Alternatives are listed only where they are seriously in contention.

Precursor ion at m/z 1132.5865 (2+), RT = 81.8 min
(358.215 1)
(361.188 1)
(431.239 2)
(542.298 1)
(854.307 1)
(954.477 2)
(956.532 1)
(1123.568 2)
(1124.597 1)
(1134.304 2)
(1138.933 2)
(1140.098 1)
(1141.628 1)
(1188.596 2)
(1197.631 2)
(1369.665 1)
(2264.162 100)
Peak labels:
358.22	b3 +LPF
542.30	b5 +PS
1123.57	p-H2O²⁺
2264.16	p
Suggested sequence: LPFPSIVVASENDPYALFER
How sure: tentative, 60%
Competing matches: something else [tentative, 40%]
Neutral mass: 2263.158 Da

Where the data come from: The specimen is from Flavobacterium johnsoniae. The sample: medium: CYE medium. The digestion used trypsin. The mass spectrometer used for acquisition was timsTOF Pro.